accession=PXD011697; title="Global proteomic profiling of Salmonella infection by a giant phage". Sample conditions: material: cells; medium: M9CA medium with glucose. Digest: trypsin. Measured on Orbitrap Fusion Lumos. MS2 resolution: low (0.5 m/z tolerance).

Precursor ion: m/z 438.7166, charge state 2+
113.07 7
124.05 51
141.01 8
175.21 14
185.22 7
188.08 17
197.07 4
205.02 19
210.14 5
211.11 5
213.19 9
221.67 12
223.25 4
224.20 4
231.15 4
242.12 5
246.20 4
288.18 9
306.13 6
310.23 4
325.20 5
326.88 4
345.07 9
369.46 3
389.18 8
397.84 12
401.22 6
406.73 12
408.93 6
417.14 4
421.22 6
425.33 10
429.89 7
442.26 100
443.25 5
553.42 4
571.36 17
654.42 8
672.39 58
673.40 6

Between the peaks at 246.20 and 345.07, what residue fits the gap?
Observed difference: 98.87. Matching residue: valine (V). Residue mass: 99.07.

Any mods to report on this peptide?
Yes, the peptide bears oxidation on M2.

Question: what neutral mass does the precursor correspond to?
Evaluating 2 × (m/z − 1.00728) gives 875.419 Da.

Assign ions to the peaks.
175.21: y1+ +R; 246.20: y2+ +A; 345.07: y3+ +V; 442.26: y4+ +P; 221.67: y4++; 571.36: y5+ +E; 672.39: y6+ +T; 205.02: b2+ +GM[Oxidation]; 306.13: b3+ +T; 425.33: y4-NH3+; 553.42: y5-H2O+; 654.42: y6-H2O+; 188.08: b2-NH3+; 288.18: b3-H2O+; 417.14: b4-H2O+; 429.89: parent-H2O++; 443.25: y4+ isotope; 673.40: y6+ isotope

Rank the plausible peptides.
GM[Oxidation]TEPVAR (near certain)